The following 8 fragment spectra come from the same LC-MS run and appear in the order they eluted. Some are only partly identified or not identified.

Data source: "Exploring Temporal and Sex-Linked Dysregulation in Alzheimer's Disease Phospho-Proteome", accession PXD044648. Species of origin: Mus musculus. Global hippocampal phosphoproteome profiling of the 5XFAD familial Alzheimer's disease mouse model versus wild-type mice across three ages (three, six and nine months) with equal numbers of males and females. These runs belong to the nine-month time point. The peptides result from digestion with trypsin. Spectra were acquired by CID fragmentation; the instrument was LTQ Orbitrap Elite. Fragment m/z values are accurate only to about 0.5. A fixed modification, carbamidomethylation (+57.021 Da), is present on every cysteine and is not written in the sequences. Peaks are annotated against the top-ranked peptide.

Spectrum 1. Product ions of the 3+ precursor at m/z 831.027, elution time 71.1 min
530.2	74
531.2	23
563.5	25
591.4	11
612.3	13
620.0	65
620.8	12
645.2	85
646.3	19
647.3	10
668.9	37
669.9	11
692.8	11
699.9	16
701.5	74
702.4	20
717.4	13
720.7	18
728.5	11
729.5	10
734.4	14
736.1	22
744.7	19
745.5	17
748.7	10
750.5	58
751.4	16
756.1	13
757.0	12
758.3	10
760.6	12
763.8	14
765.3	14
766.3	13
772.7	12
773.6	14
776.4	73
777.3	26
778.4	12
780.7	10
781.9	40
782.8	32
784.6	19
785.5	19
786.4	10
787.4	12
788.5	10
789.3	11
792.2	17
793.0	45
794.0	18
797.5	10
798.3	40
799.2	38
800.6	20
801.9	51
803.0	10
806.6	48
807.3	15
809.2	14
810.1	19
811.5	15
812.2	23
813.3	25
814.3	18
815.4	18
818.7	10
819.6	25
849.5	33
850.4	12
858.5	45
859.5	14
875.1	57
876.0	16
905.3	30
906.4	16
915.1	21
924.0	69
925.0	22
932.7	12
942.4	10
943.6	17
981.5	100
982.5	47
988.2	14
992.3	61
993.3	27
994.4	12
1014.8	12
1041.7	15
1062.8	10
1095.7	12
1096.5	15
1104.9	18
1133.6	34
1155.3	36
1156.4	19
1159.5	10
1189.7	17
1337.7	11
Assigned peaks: y4 530.2, y5 +D 645.2, y6 +M 776.4, y7 +E 905.3, y8 +S 992.3, y9 +Y 1155.3, y19(2+) 1189.7, b10(2+) 612.3, b11(2+) +L 668.9, b12(2+) +Y 750.5, b14(2+) +SE 858.5, b15(2+) +M 924.0, b16(2+) +D 981.5, y6-H2O 758.3, b10-H3PO4(2+) 563.5, b11-H3PO4(2+) 620.0, b12-H3PO4(2+) 701.5, b15-H3PO4(2+) 875.1, y14-H3PO4(2+) or b14-H2O(2+) 849.5, precursor-H3PO4(3+) 798.3, y4 13C 531.2, y5 13C 646.3, y6 13C 777.3, y7 13C 906.4, y8 13C 993.3, y9 13C 1156.4
Peptide candidates: {"LQNLRAS[Phospho]CEALYSEMDPEER": 0.99}
Modified residues: phosphorylation on S7 | Elemental formula: C99H160N29O40PS2 | Observed mass: 2490.059 Da

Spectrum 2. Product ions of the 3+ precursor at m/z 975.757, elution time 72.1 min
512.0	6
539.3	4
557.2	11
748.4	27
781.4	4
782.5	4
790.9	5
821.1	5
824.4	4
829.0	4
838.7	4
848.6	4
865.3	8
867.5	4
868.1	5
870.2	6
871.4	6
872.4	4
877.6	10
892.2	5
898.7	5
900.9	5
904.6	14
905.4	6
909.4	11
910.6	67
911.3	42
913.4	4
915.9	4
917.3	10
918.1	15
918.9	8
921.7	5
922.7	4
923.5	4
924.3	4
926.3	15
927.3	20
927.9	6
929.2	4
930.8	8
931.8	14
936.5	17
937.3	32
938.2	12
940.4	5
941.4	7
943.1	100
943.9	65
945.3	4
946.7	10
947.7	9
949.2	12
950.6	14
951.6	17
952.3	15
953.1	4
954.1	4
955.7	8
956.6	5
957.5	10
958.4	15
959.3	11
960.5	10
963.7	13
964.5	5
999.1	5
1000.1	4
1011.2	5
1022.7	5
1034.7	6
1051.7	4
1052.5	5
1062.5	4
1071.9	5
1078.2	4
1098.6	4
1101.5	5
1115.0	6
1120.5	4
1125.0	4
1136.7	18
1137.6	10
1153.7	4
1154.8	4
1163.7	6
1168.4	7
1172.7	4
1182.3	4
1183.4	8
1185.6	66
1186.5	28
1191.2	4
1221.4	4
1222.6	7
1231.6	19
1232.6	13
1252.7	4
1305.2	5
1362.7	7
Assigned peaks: y7 781.4, y8 +K 909.4, y11 +DDL 1252.7, y17(2+) 927.3, b18(2+) 952.3, b11-H3PO4 1062.5, b12-H3PO4 1163.7, b7-H2O or y14-H3PO4(2+) 748.4, precursor-H3PO4(3+) 943.1
Peptide candidates: {"GSIILDS[Phospho]GHLSTASS[Phospho]SDDLKGEEGSFR": 0.20, "GSIILDS[Phospho]GHLSTAS[Phospho]SSDDLKGEEGSFR": 0.20, "GSIILDS[Phospho]GHLSTASSS[Phospho]DDLKGEEGSFR": 0.20}
Observed mass: 2924.249 Da

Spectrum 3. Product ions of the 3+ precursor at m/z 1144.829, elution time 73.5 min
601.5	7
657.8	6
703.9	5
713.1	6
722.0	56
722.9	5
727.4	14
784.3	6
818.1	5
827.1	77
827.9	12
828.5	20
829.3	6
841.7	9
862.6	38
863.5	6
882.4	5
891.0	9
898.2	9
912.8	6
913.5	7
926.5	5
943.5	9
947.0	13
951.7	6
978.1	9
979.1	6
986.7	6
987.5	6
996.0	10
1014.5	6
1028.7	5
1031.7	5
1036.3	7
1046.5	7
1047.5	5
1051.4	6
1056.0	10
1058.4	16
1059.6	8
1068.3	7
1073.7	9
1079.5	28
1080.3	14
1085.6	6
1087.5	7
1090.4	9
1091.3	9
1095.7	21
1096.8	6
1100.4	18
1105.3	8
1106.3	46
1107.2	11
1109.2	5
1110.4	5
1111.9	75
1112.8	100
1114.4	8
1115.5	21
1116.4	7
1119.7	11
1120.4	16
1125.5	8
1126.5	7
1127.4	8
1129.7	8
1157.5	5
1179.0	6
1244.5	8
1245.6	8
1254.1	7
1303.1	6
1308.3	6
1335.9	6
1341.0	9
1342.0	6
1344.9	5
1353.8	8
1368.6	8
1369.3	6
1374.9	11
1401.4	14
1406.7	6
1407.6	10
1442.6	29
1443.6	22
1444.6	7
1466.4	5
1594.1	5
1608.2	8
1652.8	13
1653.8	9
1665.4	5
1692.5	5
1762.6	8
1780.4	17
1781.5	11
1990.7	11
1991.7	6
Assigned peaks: y6 727.4, y7 +T 828.5, y8 +D 943.5, y9 +D 1058.4, y10 +V 1157.5, y11 +S 1244.5, y13 +PT 1442.6, y13(2+) 722.0, y15 +PL 1652.8, y15(2+) 827.1, y16(2+) +A 862.6, b14 1608.2, b16 +TA 1780.4, b16(2+) 891.0, b18 +PL 1990.7, b18(2+) 996.0, b23(2+) 1245.6, b24(2+) +D 1303.1, b25(2+) +T 1353.8, y8-NH3 926.5, y21-H3PO4(2+) 1125.5, y25-H3PO4(2+) 1374.9, b15-NH3 1692.5, b16-H2O 1762.6, b16-H3PO4(2+) 841.7, b18-H3PO4(2+) 947.0, b24-H3PO4(2+) 1254.1, precursor-H3PO4(3+) 1111.9, y7 13C 829.3, y9 13C 1059.6, y13 13C 1443.6, y15 13C 1653.8, b16 13C 1781.5, b18 13C 1991.7
Peptide candidates: {"LDGETAS[Phospho]DSES[Phospho]RAETAPLPTSVDDTPEVLNR": 0.30, "LDGET[Phospho]ASDSES[Phospho]RAETAPLPTSVDDTPEVLNR": 0.15, "LDGETAS[Phospho]DS[Phospho]ESRAETAPLPTSVDDTPEVLNR": 0.15, "LDGET[Phospho]ASDS[Phospho]ESRAETAPLPTSVDDTPEVLNR": 0.10}
Observed mass: 3431.465 Da

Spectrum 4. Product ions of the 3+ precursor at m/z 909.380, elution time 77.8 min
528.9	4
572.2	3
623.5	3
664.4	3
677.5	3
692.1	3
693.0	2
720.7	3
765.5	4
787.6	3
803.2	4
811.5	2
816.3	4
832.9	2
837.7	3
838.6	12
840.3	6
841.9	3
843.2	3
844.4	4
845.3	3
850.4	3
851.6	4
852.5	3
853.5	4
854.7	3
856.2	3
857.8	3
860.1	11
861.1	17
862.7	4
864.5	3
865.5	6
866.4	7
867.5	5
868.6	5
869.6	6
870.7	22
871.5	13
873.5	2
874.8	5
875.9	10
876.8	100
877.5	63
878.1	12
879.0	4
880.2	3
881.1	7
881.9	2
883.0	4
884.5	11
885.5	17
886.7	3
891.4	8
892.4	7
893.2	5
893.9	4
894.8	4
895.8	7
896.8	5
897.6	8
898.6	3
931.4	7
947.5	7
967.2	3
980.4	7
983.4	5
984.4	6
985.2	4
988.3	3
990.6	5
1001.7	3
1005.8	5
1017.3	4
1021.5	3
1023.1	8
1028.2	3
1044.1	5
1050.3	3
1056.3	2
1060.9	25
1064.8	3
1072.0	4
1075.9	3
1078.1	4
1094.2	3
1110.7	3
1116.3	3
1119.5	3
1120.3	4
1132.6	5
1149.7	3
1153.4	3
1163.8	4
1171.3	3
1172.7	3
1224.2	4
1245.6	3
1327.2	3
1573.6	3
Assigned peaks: y6 677.5, y7 +S[Phospho] 844.4, y21(3+) 838.6, b6 572.2, b8 +WD 873.5, b9 +D 988.3, b11 +QE 1245.6, y22-H2O(3+) 884.5, y14-H2O(2+) or b22(3+) 861.1, precursor-H3PO4(3+) 876.8
Peptide candidates: {"GRADGDWDDQEVLDYFS[Phospho]DKESAK": 0.70, "GRADGDWDDQEVLDYFSDKES[Phospho]AK": 0.30}
Observed mass: 2725.118 Da

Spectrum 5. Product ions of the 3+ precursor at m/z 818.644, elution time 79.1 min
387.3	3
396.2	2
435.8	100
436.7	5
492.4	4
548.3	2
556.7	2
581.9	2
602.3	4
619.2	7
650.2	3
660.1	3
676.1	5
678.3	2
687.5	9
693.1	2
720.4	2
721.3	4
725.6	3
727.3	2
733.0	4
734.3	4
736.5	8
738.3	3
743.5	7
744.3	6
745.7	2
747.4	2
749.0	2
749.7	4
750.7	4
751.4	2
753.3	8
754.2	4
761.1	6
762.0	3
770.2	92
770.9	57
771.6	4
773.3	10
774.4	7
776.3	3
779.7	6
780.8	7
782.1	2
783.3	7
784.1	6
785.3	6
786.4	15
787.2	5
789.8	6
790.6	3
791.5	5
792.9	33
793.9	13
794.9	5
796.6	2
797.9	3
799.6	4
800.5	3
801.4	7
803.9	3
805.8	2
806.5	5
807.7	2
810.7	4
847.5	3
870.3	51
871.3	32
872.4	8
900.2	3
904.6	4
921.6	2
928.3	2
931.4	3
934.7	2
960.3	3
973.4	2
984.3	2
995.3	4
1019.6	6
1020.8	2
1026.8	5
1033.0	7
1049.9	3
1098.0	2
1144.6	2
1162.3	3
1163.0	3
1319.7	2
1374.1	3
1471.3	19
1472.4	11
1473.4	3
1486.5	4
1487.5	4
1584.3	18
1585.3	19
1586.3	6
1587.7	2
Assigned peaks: y4 619.2, y5 +G 676.1, y6 +P 773.3, y7 +P 870.3, y7(2+) 435.8, b12 1471.3, b12(2+) 736.5, b13 +L 1584.3, b13(2+) 792.9, y12-H2O(2+) 753.3, y13-H3PO4(2+) 770.9, b12-H3PO4(2+) 687.5, b13-H3PO4 1486.5, b18-H3PO4(2+) 1026.8, precursor-H3PO4(3+) 786.4, y7 13C 871.3, b12 13C 1472.4, b13-H3PO4 13C 1487.5, b13 13C 1585.3
Peptide candidates: {"YAGLDDT[Phospho]DS[Phospho]EDELPPGWEER": 0.60, "Y[Phospho]AGLDDTDS[Phospho]EDELPPGWEER": 0.35}
Observed mass: 2452.910 Da

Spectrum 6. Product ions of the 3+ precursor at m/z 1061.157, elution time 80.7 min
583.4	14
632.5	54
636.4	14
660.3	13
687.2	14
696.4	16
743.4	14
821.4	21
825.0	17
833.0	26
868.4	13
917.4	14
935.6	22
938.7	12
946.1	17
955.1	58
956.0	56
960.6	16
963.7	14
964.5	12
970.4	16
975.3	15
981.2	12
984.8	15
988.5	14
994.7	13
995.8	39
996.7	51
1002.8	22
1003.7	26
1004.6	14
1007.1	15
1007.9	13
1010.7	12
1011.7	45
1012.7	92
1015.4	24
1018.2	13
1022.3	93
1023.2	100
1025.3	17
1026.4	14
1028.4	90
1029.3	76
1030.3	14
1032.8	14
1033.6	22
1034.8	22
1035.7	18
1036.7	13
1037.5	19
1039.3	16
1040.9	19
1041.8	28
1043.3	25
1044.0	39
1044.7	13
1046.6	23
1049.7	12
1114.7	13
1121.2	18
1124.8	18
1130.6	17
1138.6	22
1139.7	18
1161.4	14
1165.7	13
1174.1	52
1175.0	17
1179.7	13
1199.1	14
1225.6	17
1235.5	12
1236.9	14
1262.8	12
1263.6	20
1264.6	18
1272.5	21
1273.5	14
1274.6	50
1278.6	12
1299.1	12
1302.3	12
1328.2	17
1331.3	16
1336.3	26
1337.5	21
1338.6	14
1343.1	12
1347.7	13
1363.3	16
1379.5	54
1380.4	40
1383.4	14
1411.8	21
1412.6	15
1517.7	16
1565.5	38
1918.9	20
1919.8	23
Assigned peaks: y5 660.3, y8 +S[Phospho]PL 1037.5, y10 +PE 1263.6, y10(2+) 632.5, y11(2+) +Q 696.4, y13(2+) +EQ 825.0, y17(2+) 1022.3, y19(2+) +ES 1130.6, y20(2+) +S 1174.1, y24(2+) 1336.3, y25(2+) +S 1379.5, b11 1138.6, b12 +P 1235.5, b18 1918.9, b25(2+) 1383.4, b10-H2O 1033.6, b13-H2O 1274.6, precursor-H3PO4(3+) 1028.4, b11 13C 1139.7, y10 13C 1264.6, b18 13C 1919.8
Peptide candidates: {"YIFSPGGLSESPGQLEQQPES[Phospho]PLNENQR": 0.90}
Modified residues: phosphorylation on S21 | Elemental formula: C134H206N37O51P | Observed mass: 3180.449 Da

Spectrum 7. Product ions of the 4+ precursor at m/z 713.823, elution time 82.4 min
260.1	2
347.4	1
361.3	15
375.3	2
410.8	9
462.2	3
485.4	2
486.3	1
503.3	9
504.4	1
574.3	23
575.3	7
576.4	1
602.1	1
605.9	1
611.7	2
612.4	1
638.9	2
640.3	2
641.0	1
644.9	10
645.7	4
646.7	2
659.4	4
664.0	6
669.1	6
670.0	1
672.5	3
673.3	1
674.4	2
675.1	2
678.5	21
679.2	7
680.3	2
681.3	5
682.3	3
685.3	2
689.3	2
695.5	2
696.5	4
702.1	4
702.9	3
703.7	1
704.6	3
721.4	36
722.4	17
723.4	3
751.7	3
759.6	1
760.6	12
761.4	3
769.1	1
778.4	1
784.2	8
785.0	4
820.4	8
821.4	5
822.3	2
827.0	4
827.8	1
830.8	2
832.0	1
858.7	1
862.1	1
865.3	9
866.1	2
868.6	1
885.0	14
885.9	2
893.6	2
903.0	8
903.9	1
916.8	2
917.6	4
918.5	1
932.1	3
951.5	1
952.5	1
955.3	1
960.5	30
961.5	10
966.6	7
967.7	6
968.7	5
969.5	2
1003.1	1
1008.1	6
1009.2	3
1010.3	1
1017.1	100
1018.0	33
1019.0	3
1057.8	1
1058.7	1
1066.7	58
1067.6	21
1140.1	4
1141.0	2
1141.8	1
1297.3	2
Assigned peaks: y3 +DLK 375.3, y4 +Q 503.3, y5 +A 574.3, y6 +F 721.4, y6(2+) 361.3, y7 +V 820.4, y7(2+) 410.8, b16(2+) 960.5, b17(2+) +L 1017.1, b17(3+) 678.5, b18(2+) +V 1066.7, b19(2+) +F 1140.1, b19(3+) 760.6, b20(3+) +A 784.2, b22(2+) +QD 1297.3, b22(3+) 865.3, y4 13C 504.4, y5 13C 575.3, y6 13C 722.4, y7 13C 821.4
Peptide candidates: {"S[Phospho]LPELDRDKS[Phospho]DSETEGLVFAQDLK": 0.35, "S[Phospho]LPELDRDKSDS[Phospho]ETEGLVFAQDLK": 0.35, "S[Phospho]LPELDRDKSDSET[Phospho]EGLVFAQDLK": 0.15, "SLPELDRDKS[Phospho]DS[Phospho]ETEGLVFAQDLK": 0.05}
Observed mass: 2851.263 Da

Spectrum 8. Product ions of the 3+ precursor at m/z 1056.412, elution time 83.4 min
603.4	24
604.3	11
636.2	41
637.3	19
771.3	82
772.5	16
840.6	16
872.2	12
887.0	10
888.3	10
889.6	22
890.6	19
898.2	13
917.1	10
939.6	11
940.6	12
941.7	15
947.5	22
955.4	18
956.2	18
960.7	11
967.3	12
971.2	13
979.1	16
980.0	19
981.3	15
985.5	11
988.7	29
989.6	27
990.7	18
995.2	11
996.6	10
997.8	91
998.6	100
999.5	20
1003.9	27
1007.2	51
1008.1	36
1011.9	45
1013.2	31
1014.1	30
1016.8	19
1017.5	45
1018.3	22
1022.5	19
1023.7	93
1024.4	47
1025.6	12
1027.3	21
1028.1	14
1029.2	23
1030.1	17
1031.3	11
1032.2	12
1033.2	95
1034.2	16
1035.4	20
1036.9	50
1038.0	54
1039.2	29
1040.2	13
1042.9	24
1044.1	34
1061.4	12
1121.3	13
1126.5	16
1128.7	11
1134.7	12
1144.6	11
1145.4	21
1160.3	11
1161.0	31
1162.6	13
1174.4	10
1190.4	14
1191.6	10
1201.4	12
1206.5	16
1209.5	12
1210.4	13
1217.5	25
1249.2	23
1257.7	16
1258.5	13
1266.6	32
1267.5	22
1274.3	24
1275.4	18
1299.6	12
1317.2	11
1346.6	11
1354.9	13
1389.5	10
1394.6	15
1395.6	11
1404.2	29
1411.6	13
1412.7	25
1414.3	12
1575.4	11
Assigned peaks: y6 636.2, y11 1121.3, y17(2+) 955.4, y18(2+) +L 1011.9, y19(2+) +V 1061.4, b10 1145.4, b22(2+) 1266.6, b23(2+) +T 1317.2, b21-H3PO4(2+) 1161.0, b22-H3PO4(2+) 1217.5, y6 13C 637.3
Peptide candidates: {"MNVPETMNEVLDM[Oxidation]S[Phospho]DDEGEDAITGDTDK": 0.60, "MNVPETM[Oxidation]NEVLDMS[Phospho]DDEGEDAITGDTDK": 0.15, "M[Oxidation]NVPETMNEVLDMS[Phospho]DDEGEDAITGDTDK": 0.15}
Observed mass: 3166.214 Da